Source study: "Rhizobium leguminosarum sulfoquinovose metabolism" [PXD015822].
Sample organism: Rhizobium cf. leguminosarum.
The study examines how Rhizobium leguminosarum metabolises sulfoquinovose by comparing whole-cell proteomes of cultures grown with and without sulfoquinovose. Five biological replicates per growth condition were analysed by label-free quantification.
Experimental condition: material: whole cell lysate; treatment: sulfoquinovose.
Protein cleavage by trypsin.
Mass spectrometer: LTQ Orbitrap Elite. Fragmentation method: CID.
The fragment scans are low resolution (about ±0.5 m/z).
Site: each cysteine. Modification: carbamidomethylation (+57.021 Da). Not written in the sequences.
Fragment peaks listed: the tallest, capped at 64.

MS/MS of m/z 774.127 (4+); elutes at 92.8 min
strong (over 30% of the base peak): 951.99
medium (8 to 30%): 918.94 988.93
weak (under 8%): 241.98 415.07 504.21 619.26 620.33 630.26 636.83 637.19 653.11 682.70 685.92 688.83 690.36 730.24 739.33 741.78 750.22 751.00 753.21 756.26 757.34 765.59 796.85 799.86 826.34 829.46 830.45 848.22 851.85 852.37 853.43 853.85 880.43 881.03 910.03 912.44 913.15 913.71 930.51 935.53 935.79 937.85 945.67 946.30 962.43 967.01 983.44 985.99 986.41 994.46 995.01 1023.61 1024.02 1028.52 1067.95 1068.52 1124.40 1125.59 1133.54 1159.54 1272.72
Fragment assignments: 853.43 (b13-H2O²⁺); 994.46 (y24³⁺); 880.43 (y21³⁺); 241.98 (b2); 619.26 (b5); 930.51 (y8)
ID: LQVDYLDLYFCHRPDIDTPVEETVR
Confidence: 90%
Molecular formula: C138H209N35O44S; Matched intensity: 8%; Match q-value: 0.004; Measured neutral mass: 3092.479 Da; Order not shown by the fragments: V3-D4, L6-D17, T18-R25